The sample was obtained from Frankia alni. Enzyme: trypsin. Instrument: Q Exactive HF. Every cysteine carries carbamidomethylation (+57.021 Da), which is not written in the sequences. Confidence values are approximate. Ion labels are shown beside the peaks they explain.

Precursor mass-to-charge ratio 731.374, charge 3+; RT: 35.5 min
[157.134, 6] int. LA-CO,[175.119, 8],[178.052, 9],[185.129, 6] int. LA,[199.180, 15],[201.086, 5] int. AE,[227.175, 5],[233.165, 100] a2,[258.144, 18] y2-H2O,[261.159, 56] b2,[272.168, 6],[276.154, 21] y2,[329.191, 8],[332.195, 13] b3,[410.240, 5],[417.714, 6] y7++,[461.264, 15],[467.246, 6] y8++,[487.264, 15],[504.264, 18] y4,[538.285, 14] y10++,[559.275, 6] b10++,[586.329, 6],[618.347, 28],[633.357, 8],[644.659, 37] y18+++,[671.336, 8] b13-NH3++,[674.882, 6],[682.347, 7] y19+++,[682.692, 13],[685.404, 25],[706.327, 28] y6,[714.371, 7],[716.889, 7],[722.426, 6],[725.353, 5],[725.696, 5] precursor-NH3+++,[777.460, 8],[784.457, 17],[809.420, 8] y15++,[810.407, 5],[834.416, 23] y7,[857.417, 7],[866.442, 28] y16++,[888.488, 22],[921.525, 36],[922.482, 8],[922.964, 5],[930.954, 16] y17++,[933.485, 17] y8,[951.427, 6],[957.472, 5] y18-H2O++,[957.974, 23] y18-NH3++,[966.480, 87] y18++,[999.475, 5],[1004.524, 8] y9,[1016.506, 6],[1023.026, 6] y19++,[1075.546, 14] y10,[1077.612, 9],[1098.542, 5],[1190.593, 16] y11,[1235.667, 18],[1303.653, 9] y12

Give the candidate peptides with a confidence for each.
FLAENGEKIDAAVKSDVEEK
Match confidence: 0.99